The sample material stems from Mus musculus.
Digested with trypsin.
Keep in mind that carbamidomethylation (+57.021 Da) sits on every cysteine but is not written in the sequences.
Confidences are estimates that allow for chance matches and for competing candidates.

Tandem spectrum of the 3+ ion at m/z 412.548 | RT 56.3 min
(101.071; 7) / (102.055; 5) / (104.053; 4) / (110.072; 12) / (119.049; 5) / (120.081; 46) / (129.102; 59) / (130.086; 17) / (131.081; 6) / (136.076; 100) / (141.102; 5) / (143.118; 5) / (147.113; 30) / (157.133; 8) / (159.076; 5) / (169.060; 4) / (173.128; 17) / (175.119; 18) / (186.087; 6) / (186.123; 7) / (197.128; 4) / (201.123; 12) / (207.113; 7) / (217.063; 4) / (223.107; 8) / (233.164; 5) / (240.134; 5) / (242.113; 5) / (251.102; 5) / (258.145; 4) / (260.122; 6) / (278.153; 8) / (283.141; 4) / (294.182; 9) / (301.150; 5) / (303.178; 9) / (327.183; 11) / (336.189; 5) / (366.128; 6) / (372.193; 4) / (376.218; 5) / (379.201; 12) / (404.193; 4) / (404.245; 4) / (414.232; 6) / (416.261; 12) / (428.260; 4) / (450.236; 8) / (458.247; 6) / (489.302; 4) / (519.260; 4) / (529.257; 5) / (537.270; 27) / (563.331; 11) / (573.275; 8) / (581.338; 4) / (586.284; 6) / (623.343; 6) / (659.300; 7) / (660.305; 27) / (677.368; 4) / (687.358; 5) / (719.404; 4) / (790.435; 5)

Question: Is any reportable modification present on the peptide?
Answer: None.

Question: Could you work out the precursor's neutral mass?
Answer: From (m/z − 1.00728) × 3 we get 1234.622 Da.

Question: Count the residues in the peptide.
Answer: Residues: 12.

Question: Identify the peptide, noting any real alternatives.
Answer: {"GKDIDGLSATMK": 0.99}

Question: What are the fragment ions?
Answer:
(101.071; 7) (unknown) / (102.055; 5) (unknown) / (104.053; 4) (Imm-M) / (110.072; 12) (unknown) / (119.049; 5) (unknown) / (120.081; 46) (unknown) / (129.102; 59) (y1-H2O) / (130.086; 17) (y1-NH3) / (131.081; 6) (unknown) / (136.076; 100) (unknown) / (141.102; 5) (unknown) / (143.118; 5) (unknown) / (147.113; 30) (y1) / (157.133; 8) (unknown) / (159.076; 5) (unknown) / (169.060; 4) (unknown) / (173.128; 17) (unknown) / (175.119; 18) (unknown) / (186.087; 6) (unknown) / (186.123; 7) (b2) / (197.128; 4) (unknown) / (201.123; 12) (unknown) / (207.113; 7) (unknown) / (217.063; 4) (unknown) / (223.107; 8) (unknown) / (233.164; 5) (unknown) / (240.134; 5) (int(GLS-H2O)) / (242.113; 5) (int(SAT-H2O)) / (251.102; 5) (unknown) / (258.145; 4) (int(GLS)) / (260.122; 6) (int(SAT)) / (278.153; 8) (y2) / (283.141; 4) (b3-H2O) / (294.182; 9) (unknown) / (301.150; 5) (b3) / (303.178; 9) (unknown) / (327.183; 11) (unknown) / (336.189; 5) (unknown) / (366.128; 6) (unknown) / (372.193; 4) (unknown) / (376.218; 5) (unknown) / (379.201; 12) (y3) / (404.193; 4) (unknown) / (404.245; 4) (unknown) / (414.232; 6) (b4) / (416.261; 12) (unknown) / (428.260; 4) (unknown) / (450.236; 8) (y4) / (458.247; 6) (unknown) / (489.302; 4) (unknown) / (519.260; 4) (y5-H2O) / (529.257; 5) (b5) / (537.270; 27) (y5) / (563.331; 11) (unknown) / (573.275; 8) (unknown) / (581.338; 4) (unknown) / (586.284; 6) (b6) / (623.343; 6) (unknown) / (659.300; 7) (unknown) / (660.305; 27) (unknown) / (677.368; 4) (unknown) / (687.358; 5) (unknown) / (719.404; 4) (unknown) / (790.435; 5) (unknown)

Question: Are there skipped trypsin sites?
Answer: Missed cleavages: 1; C-terminal to K2.

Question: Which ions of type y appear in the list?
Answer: y1, y2, y3, y4 and y5.

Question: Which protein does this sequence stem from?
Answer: Mitochondrial potassium channel (Ccdc51, Q3URS9), residues 288 to 299.